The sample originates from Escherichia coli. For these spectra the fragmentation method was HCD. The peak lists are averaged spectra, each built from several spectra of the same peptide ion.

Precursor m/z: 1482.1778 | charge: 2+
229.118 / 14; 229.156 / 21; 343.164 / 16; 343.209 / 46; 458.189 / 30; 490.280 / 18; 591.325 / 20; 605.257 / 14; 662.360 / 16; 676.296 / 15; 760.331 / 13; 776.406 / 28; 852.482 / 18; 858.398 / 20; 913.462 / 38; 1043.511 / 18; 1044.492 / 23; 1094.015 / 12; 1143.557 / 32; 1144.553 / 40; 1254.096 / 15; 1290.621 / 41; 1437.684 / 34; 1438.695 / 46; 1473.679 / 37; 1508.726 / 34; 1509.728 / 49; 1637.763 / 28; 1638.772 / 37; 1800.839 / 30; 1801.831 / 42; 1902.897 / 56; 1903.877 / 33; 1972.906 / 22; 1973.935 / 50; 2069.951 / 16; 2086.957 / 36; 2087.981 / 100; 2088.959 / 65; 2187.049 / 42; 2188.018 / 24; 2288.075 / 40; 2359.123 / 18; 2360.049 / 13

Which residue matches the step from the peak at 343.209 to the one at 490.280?
Delta = 147.071; match: phenylalanine (F) (residue mass 147.068).

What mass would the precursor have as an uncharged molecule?
2962.341 Da [(m/z − 1.00728) × 2].

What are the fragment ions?
343.209: y3 +PAR
490.280: y4 +F
591.325: y5 +T
662.360: y6 +A
776.406: y7 +N
913.462: y8 +H
1143.557: y10 +TE
1290.621: y11 +F
1437.684: y12 +F
1508.726: y13 +A
1637.763: y14 +E
1800.839: y15 +Y
1972.906: y17 +AT
2087.981: y18 +N(+0.98)
1044.492: y18++
2187.049: y19 +V
1094.015: y19++
2288.075: y20 +T
1144.553: y20++
2359.123: y21 +A
229.118: b2 +DL
343.164: b3 +N
458.189: b4 +D
605.257: b5 +F
676.296: b6 +A
2069.951: y18-H2O
760.331: b7-NH3
858.398: b8-H2O
1903.877: b17-H2O
1473.679: precursor-NH3++
1438.695: y12 isotope
1509.728: y13 isotope
1638.772: y14 isotope
1801.831: y15 isotope
1973.935: y17 isotope
2088.959: y18 isotope
2188.018: y19 isotope

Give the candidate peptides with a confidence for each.
DLNDFATVN(+0.98)ATYEAFFTEHNATFPAR
Assignment confidence: secure

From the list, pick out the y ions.
y3, y4, y5, y6, y7, y8, y10, y11, y12, y13, y14, y15, y17, y18, y19, y20 and y21.

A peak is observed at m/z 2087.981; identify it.
Peak at m/z 2087.981, assigned y18: the last 18 residues (NATYEAFFTEHNATFPAR), charge 1+.

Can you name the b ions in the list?
b2, b3, b4, b5 and b6.